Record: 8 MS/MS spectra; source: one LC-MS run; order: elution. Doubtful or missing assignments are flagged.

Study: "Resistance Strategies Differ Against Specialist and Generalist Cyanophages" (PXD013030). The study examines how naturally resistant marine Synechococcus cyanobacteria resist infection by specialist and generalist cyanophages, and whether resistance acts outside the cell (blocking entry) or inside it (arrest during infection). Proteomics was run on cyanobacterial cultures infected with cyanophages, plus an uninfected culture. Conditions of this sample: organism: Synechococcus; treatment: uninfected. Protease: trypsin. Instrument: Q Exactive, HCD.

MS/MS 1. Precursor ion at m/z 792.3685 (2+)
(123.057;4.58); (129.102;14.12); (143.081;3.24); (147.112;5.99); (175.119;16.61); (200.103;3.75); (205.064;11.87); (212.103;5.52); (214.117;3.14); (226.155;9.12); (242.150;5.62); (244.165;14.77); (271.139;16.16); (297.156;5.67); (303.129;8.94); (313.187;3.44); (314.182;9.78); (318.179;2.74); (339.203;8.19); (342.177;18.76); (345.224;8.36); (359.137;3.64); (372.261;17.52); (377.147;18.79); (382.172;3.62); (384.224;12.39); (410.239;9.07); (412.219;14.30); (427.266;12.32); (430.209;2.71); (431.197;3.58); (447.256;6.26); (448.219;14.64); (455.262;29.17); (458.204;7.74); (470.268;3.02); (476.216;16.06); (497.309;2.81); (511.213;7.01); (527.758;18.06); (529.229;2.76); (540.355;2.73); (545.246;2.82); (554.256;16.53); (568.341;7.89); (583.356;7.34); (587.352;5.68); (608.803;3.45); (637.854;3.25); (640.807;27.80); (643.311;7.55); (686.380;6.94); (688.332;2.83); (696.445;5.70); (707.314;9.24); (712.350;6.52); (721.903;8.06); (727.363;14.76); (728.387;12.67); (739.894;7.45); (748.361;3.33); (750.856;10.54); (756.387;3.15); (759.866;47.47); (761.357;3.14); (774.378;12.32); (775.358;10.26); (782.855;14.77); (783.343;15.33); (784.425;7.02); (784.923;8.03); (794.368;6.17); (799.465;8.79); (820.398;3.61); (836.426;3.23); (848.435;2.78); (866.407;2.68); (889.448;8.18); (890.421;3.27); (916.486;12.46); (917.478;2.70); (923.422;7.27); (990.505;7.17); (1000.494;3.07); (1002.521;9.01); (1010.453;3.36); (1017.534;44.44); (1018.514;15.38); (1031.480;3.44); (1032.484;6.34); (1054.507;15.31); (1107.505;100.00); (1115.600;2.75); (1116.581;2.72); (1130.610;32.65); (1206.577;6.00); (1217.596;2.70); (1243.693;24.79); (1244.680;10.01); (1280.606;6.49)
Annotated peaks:
y1 175.119
y6 707.314
y7 820.398
y9 1054.507
y9++ 527.758
y11 1280.606
y11++ 640.807
y14++ 748.361
b4 303.129
b6 529.229
b8++ 382.172
y6-CH4SO 643.311
y9-CH4SO 990.505
y11-CH4SO++ 608.803
b6-H2O 511.213
parent-CH4SO++ 759.866
parent-H2O++ 782.855
Possible identities:
#1 SGGTPEPHLGM[+15.9949]EQAR isolated at M+1 (0.55)
#2 anything else (0.45)

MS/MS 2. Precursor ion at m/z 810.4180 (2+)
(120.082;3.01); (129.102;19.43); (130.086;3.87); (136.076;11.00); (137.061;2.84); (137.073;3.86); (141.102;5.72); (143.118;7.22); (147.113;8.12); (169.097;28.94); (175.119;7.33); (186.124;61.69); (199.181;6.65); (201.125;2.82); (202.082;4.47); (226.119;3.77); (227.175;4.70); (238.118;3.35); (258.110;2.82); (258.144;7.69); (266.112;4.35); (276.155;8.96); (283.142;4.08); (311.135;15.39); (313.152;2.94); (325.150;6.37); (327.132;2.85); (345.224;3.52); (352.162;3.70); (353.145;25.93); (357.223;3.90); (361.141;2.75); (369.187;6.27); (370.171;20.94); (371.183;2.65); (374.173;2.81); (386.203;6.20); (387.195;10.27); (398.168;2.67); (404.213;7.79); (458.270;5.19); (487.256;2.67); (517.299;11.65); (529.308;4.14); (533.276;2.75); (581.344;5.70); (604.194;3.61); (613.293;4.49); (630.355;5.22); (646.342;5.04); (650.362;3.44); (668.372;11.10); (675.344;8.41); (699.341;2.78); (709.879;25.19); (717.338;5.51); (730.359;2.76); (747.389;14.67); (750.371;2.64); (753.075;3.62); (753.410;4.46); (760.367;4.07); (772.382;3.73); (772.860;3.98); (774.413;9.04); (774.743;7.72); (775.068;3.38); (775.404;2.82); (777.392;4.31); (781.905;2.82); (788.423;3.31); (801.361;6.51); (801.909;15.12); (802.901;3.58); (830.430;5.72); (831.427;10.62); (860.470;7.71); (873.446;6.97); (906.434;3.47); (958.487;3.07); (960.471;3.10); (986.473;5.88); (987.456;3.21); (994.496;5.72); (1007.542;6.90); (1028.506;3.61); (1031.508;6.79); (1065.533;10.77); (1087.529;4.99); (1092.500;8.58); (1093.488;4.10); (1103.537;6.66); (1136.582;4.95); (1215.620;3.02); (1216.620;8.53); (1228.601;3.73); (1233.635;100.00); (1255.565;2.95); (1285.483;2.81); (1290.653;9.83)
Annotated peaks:
y1 147.113
y2 276.155
y3 404.213
y4 517.299
y5 646.342
y6 747.389
y7 860.470
y8 1007.542
y9 1136.582
y10 1233.635
y11++ 709.879
b2 202.082
b3 387.195
b5 613.293
b6 760.367
b7 873.446
b9 1103.537
b10 1216.620
y1-H2O 129.102
y1-NH3 130.086
y2-H2O 258.144
y3-H2O 386.203
y6-NH3 730.359
y10-H2O 1215.620
b3-H2O 369.187
b3-NH3 370.171
parent-NH3++ 801.909
PEF internal 374.173
PEFI internal 487.256
imm(F) 120.082
Possible identities:
#1 SNK[+57.0215]PEFITEIQEK (0.75)
#2 anything else (0.25)

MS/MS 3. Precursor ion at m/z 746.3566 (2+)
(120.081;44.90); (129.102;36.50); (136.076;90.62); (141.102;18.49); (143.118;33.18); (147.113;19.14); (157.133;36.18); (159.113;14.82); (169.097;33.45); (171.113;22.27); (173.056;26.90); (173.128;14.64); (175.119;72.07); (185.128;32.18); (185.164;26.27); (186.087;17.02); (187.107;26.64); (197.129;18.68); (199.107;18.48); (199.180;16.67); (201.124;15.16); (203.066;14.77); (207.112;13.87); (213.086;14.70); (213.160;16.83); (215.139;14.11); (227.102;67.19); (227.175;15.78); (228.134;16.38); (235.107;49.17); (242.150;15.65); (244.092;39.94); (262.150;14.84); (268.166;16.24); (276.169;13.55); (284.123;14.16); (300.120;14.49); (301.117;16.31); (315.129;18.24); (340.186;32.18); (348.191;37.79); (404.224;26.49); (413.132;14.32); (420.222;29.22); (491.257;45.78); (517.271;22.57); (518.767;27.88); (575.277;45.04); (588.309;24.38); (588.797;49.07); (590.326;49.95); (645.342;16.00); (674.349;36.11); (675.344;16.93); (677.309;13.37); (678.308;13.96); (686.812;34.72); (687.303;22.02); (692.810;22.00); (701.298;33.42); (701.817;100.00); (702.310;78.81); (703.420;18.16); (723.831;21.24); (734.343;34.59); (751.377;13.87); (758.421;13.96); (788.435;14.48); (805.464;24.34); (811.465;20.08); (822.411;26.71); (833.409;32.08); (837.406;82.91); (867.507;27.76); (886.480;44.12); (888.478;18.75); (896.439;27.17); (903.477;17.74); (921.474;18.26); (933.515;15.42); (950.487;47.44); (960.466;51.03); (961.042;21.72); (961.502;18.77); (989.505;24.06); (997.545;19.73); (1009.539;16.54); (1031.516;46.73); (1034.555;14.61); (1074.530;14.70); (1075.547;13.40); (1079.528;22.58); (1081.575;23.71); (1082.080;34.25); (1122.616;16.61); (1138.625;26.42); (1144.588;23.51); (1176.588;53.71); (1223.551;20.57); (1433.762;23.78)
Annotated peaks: none
Possible identities: unassigned

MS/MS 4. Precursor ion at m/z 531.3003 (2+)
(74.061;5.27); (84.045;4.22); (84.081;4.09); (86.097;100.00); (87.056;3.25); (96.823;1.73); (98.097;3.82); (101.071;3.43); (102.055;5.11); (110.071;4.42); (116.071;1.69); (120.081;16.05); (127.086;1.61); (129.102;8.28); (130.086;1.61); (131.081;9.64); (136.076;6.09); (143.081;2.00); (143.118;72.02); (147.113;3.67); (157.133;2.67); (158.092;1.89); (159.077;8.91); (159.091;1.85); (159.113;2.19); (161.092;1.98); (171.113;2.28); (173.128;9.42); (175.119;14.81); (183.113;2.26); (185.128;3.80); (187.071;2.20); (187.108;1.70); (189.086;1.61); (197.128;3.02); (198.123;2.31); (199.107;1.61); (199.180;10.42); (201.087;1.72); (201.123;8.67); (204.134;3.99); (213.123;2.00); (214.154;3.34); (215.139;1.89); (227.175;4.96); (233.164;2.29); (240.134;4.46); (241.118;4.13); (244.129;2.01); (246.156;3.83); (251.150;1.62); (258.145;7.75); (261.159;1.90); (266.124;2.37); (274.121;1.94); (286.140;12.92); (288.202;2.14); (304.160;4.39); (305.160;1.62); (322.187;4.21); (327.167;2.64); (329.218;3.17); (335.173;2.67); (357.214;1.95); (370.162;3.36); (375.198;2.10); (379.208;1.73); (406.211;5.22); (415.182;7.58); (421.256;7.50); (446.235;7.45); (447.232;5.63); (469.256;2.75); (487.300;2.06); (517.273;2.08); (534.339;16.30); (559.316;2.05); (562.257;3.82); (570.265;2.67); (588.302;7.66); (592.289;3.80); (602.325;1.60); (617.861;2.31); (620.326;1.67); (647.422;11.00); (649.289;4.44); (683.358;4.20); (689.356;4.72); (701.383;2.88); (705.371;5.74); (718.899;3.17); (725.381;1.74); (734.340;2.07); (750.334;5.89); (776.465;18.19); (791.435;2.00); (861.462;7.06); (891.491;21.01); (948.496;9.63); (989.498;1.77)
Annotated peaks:
y1 175.119
y2 322.187
y3 421.256
y4 534.339
y5 647.422
y6 776.465
y7 891.491
b1 171.113
b2 286.140
b3 415.182
y1-NH3 158.092
y2-NH3 305.160
a1 143.118
a2 258.145
II-CO internal 199.180
II internal 227.175
imm(E-H2O) 84.045
imm(L/I) 86.097
imm(E) 102.055
imm(F) 120.081
Possible identities:
#1 [+57.0215]-LDEIIVFR (0.85)
#2 anything else (0.15)
Chemical formula: C49H80N12O14; Calculated monoisotopic mass: 1060.5917 Da; Residues the ladder does not order: none

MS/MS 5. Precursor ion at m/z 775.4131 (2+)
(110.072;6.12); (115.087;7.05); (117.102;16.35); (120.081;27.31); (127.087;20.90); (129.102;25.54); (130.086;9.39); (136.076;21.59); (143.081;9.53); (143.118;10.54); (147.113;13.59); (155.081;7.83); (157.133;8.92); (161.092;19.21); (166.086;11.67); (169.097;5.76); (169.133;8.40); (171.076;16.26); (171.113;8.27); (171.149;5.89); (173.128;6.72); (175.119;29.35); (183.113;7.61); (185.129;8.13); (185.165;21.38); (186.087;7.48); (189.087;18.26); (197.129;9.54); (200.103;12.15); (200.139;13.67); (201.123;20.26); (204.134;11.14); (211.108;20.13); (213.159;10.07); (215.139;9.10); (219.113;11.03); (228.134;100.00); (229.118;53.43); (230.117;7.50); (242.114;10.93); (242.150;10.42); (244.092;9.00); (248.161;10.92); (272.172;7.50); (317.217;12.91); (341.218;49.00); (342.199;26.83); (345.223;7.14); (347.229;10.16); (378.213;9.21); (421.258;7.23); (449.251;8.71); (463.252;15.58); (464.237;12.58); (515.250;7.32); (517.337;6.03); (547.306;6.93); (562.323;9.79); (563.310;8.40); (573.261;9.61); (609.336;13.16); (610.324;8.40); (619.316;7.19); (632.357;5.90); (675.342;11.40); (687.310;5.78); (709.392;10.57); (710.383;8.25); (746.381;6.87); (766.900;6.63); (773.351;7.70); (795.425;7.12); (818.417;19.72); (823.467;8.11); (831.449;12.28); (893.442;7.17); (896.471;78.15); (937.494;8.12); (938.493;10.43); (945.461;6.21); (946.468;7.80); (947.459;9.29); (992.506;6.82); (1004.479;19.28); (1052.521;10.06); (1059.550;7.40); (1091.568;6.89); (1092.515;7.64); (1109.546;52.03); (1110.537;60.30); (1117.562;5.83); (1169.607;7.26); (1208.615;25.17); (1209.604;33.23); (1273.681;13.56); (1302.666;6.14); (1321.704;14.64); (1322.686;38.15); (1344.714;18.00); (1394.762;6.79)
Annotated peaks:
y1 147.113
y2 248.161
y4 463.252
y5 562.323
y6 709.392
y8 937.494
y9 1052.521
y10 1109.546
y11 1208.615
y12 1321.704
b2 228.134
b3 341.218
y1-H2O 129.102
y1-NH3 130.086
y10-NH3 1092.515
b2-NH3 211.108
b11-H2O 1169.607
a2 200.139
imm(F) 120.081
y8 iso1 938.493
Possible identities:
#1 VQLVGDDLFVTNTK isolated at M+1 (0.85)
#2 anything else (0.15)
Chemical formula: C69H113N17O23; Calculated monoisotopic mass: 1547.8195 Da; Residues the ladder does not order: V1-Q2, D7-L8, T11-N12

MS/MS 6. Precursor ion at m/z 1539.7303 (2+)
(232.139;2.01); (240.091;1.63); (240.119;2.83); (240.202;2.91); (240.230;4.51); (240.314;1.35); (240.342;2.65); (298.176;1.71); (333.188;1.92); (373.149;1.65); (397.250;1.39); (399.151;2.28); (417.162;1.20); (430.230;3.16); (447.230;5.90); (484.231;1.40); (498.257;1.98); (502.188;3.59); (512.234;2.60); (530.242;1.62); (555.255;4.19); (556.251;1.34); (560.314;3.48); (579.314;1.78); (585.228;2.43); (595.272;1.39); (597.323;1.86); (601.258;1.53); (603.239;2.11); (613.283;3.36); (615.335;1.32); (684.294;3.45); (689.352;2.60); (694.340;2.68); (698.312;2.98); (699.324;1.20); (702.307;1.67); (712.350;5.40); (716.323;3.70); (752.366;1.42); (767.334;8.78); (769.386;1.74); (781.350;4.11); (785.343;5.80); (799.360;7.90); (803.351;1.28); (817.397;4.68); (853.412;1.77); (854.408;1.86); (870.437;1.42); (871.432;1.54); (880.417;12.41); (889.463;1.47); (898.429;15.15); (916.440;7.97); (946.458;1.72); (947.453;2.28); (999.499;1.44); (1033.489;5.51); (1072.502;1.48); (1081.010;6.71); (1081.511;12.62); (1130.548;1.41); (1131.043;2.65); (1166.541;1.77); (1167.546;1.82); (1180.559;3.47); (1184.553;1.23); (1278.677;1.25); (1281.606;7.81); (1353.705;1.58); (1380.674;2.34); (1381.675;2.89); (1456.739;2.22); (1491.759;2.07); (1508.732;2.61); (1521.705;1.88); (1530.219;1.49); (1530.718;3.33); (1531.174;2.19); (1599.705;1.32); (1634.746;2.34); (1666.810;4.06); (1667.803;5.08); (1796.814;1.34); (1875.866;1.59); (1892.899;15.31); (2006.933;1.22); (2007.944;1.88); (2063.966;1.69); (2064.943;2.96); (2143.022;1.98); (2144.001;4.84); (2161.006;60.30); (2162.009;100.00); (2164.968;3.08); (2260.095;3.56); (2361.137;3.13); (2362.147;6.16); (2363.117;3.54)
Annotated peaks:
y2 232.139
y3 333.188
y4 447.230
y5 560.314
y6 689.352
y8 946.458
y9 1033.489
y10 1180.559
y12 1380.674
y13 1508.732
y15 1666.810
y16++ 898.429
y17 1892.899
y18 2006.933
y19 2063.966
y20 2161.006
y20++ 1081.010
y21 2260.095
y21++ 1130.548
y22 2361.137
b3 373.149
b4 502.188
b5 603.239
b6 716.323
b8 916.440
b11 1184.553
b12 1281.606
y17-NH3 1875.866
y20-H2O 2143.022
y20-NH3 2144.001
y20-NH3++ 1072.502
b5-H2O 585.228
b6-H2O 698.312
b7-H2O 799.360
b11-H2O 1166.541
b11-NH3 1167.546
parent-NH3++ 1530.219
TVP internal 298.176
DAET internal 417.162
TQVT internal 430.230
y20++ iso1 1081.511
y21++ iso1 1131.043
y12 iso1 1381.675
parent-NH3++ iso1 1530.718
y15 iso1 1667.803
y18 iso1 2007.944
y20 iso1 2162.009
y22 iso1 2362.147
Possible identities:
#1 WDAETLTVPGNPEGTQVTFSEQEINTGR isolated at M+2 (0.99)
Chemical formula: C132H202N36O49; Calculated monoisotopic mass: 3075.4421 Da; Residues the ladder does not order: W1-A3, G14-T15, V17-T18, E21-Q22, G27-R28

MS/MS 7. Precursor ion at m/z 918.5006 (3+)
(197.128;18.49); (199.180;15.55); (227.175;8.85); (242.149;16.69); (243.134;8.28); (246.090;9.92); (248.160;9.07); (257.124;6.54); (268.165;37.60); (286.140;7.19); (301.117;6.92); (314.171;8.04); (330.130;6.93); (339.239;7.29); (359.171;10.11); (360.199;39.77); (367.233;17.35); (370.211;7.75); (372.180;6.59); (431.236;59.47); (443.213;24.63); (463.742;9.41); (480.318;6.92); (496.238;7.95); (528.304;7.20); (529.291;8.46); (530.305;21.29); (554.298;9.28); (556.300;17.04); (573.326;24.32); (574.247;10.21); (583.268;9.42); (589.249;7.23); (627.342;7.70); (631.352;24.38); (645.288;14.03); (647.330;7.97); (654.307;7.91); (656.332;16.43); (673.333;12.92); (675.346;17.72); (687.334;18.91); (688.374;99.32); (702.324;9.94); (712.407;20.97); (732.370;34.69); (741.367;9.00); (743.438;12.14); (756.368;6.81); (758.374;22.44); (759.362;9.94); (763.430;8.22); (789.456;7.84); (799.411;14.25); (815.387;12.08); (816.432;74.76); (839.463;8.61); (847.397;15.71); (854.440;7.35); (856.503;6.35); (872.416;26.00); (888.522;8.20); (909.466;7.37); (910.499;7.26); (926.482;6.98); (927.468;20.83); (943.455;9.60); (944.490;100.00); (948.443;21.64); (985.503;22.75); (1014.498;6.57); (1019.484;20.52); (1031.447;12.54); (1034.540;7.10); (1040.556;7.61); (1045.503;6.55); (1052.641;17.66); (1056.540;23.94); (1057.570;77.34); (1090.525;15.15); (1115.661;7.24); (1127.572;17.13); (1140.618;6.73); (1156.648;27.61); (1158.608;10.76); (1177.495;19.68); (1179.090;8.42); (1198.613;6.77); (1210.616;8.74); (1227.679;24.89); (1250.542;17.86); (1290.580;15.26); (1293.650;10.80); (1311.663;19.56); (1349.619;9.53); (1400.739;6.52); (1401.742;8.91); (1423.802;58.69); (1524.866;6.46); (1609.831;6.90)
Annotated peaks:
y3 360.199
y4 431.236
y5 530.305
y6 631.352
y7 688.374
y8 816.432
y9 944.490
y10 1057.570
y10++ 529.291
y11 1156.648
y12 1227.679
y14 1423.802
y14++ 712.407
b3 314.171
b4 443.213
b5 556.300
b6 687.334
b7 758.374
b9 872.416
b10 985.503
b11 1056.540
b12 1127.572
y8-NH3 799.411
y9-H2O 926.482
y9-NH3 927.468
y9-H2O++ 463.742
y10-NH3 1040.556
b13-H2O 1210.616
b14-H2O 1311.663
a5 528.304
PV internal 197.128
IQ internal 242.149
EL internal 243.134
QQ internal 257.124
PVA internal 268.165
AEE internal 330.130
PVAV internal 367.233
IQQ internal 370.211
PVAVI internal 480.318
Possible identities:
#1 IAEELMAGGLAATTPVAVIQQGTVAGQR isolated at M+1 (0.90)
Chemical formula: C118H202N34O39S; Calculated monoisotopic mass: 2751.4589 Da; Residues the ladder does not order: I1-E3, P15-V16, G26-R28

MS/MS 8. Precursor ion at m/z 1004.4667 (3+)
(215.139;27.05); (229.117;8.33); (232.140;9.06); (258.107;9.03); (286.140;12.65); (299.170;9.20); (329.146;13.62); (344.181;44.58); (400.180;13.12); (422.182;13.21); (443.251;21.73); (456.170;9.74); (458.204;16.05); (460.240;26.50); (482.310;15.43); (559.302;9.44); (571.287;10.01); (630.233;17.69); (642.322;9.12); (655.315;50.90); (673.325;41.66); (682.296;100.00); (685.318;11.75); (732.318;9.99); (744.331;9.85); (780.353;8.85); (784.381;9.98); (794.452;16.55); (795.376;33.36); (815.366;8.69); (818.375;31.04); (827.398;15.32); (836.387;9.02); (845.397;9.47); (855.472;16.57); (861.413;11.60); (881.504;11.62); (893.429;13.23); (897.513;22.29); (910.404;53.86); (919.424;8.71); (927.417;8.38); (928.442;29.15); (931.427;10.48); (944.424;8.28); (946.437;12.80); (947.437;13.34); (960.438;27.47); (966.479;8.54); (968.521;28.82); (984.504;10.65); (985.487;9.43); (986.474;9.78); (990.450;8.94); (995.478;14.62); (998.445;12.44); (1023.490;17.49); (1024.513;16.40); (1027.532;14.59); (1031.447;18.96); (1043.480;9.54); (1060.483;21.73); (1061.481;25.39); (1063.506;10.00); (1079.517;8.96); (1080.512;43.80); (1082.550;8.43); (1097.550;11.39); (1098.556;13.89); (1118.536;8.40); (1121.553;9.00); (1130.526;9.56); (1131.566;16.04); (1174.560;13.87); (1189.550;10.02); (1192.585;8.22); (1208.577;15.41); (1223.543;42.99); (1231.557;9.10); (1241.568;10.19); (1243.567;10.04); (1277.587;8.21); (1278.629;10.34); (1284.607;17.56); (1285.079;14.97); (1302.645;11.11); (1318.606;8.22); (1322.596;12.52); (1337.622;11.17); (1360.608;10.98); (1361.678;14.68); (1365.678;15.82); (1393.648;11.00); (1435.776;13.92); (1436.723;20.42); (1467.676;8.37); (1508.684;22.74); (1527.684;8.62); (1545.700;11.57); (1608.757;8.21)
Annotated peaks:
y3 422.182
y5 682.296
y6 795.376
y7 910.404
y8 1023.490
y9 1080.512
y10 1208.577
y11 1337.622
y14 1608.757
b2 215.139
b3 344.181
b4 443.251
b9 1061.481
b10 1174.560
y9-NH3 1063.506
y17-H2O++ 966.479
b9-H2O 1043.480
parent-NH3+++ 998.445
DAA internal 258.107
GID internal 286.140
QGI internal 299.170
PDDQ internal 456.170
PDDQYI internal 732.318
Possible identities:
#1 TIEVPDDQYILDAAEEQGIDLPYSC[+57.0215]R isolated at M+1 (0.60)
#2 anything else (0.40)